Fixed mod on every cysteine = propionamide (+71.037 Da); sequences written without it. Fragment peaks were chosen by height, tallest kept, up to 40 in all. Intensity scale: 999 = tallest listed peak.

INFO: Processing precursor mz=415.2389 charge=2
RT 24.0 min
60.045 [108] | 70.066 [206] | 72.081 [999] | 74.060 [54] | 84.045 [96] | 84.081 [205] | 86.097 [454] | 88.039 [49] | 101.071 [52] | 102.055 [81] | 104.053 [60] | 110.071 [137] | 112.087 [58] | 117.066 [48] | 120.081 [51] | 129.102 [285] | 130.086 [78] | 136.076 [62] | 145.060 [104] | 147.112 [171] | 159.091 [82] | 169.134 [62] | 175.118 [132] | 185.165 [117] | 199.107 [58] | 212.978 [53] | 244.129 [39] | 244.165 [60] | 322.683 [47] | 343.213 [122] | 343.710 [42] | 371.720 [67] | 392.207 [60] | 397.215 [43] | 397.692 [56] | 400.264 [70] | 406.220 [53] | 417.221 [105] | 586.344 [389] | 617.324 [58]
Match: SGVWRPK
Conf.: 99%
Formula: C38H60N12O9 | Theoretical neutral mass: 828.4606 Da | Error: +3.2 ppm | Intensity explained: 61% | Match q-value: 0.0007 | Measured neutral mass: 828.463 Da | Stretches of unproven order: none
Assignments: a1 (60.045); P immonium (70.066); V immonium (72.081); K-NH3 immonium (84.081); R-NH3 immonium (112.087); a2 (117.066); y1-H2O (129.102); y1-NH3 (130.086); b2 (145.060); y1 (147.112); W immonium (159.091); b3 (244.129); y2 (244.165); y5++ (343.213); y6++ (371.720); y3 (400.264); y4 (586.344)

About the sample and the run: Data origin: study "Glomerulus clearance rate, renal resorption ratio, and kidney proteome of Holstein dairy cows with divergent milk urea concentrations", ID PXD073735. Organism: Bos taurus. Recorded for this sample: strain: German Holstein; material: kidney cortex and medulla; medium: total mixed ration, 15% crude protein. Cleavage enzyme: trypsin. The instrument used was Q Exactive HF.